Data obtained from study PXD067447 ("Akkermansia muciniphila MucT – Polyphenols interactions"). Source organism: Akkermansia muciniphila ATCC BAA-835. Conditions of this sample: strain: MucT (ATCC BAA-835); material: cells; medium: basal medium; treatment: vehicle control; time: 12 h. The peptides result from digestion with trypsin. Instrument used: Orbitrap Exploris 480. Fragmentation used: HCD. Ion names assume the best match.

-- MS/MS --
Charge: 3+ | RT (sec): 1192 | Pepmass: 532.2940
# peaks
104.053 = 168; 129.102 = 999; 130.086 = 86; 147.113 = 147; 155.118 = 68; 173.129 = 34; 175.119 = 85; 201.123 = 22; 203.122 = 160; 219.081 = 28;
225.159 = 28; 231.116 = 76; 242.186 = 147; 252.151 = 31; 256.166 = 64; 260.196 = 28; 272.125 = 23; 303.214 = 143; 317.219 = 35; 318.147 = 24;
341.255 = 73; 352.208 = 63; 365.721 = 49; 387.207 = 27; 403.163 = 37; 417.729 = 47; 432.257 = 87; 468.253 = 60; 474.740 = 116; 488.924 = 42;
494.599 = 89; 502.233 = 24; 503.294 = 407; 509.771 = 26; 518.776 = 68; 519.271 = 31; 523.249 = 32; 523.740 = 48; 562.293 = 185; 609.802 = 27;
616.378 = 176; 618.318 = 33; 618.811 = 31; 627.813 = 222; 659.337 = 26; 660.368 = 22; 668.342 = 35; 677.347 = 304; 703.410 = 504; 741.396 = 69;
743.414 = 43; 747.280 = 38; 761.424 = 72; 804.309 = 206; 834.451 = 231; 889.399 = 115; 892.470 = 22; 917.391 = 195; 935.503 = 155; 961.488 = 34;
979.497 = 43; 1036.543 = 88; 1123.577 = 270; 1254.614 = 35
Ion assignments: 175.119 (y(1) +R), 303.214 (y(2) +K), 432.257 (y(3) +E), 503.294 (y(4) +A), 252.151 (y(4)++), 616.378 (y(5) +I), 703.410 (y(6) +S), 352.208 (y(6)++), 834.451 (y(7) +M), 417.729 (y(7)++), 935.503 (y(8) +T), 468.253 (y(8)++), 1036.543 (y(9) +T), 518.776 (y(9)++), 1123.577 (y(10) +S), 562.293 (y(10)++), 1254.614 (y(11) +M), 627.813 (y(11)++), 677.347 (y(12)++ +V), 741.396 (y(13)++ +K), 494.599 (y(13)+++), 242.186 (b(2) +LK), 341.255 (b(3) +V), 660.368 (b(6) +MST), 761.424 (b(7) +T), 892.470 (b(8) +M), 979.497 (b(9) +S), 509.771 (y(9)-H2O++), 618.811 (y(11)-H2O++), 668.342 (y(12)-H2O++), 225.159 (b(2)-NH3), 743.414 (b(7)-H2O), 961.488 (b(9)-H2O), 173.129 (int. SI-CO), 201.123 (int. SI), 203.122 (int. VM-CO), 219.081 (int. MS), 231.116 (int. VM), 318.147 (int. VMS), 104.053 (immonium M)
Best hit: LKVMSTTMSIAEKR [firm, 99%]
Formula: C67H123N19O21S2
Precursor error: +1.2 ppm
Matched intensity: 64%
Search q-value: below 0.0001
Protein's organism: Akkermansia muciniphila
Precursor neutral mass: 1593.860 Da
Residues the ladder does not order: none